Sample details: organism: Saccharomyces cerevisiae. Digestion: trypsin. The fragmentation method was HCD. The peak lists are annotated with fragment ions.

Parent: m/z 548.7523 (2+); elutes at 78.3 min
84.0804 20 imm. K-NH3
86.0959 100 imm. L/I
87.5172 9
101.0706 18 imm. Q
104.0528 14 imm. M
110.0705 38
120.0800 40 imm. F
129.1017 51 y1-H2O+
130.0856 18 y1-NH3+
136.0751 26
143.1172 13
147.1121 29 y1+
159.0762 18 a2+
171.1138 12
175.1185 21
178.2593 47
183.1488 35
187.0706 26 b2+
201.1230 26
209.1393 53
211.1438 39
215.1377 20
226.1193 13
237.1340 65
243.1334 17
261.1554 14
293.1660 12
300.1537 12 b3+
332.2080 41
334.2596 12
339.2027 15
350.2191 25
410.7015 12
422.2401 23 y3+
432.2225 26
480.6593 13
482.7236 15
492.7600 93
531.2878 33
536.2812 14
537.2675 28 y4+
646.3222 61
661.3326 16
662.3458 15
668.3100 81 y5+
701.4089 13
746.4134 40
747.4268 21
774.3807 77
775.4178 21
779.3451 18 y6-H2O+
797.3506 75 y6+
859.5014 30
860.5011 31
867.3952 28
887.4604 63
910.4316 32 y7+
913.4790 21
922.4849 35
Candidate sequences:
  ADLEMDFQK, 0.99
Mass error: -0.6 ppm
Intensity explained: 33%
Backbone bonds with an ion: 6 of 8
Measured neutral mass: 1095.490 Da
Order not fixed by the main ion series: A1-D2, F7-Q8